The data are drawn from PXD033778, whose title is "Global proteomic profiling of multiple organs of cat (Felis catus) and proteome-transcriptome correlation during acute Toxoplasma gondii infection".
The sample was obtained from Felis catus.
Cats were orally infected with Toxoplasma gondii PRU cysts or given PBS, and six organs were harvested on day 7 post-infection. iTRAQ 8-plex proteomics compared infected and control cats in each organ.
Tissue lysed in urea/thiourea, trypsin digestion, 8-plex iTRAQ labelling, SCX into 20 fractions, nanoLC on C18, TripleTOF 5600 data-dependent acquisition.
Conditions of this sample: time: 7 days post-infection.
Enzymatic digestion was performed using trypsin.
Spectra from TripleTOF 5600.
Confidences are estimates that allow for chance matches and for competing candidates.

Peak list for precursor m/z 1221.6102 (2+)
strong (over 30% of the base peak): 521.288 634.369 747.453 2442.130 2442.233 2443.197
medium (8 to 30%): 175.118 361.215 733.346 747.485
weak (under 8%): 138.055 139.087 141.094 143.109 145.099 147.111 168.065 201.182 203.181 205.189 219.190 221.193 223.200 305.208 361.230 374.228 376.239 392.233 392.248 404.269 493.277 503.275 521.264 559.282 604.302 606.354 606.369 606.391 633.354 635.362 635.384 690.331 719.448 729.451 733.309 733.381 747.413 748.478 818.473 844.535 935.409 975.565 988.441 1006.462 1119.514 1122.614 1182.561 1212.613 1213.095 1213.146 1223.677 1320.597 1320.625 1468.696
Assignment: (itraq8)-SEIIPMFSNLASDEQDSVR (very high, 99%)
Error: +0.3 ppm
Intensity explained: 40%
Bond coverage: 11 of 18
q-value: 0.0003
Protein: Protein phosphatase 2 scaffold subunit Aalpha (PPP2R1A, A0ABI8AHM3)
Position in protein: 203-221
Precursor neutral mass: 2441.206 Da
Stretches of unproven order: P5-F7, S8-N9, L10-A11, S12-D13, Q15-D16, S17-V18
Assigned peaks:
747.453: b4
634.369: b3
521.288: b2
361.215: y3
733.346: y6
175.118: y1
392.248: b1
1213.095: precursor-NH3²⁺
604.302: y5
935.409: y8
606.369: a3
1212.613: precursor-H2O²⁺
503.275: b2-H2O
729.451: b4-H2O
1119.514: y10
1122.614: b7
1320.597: y12
988.441: y9-H2O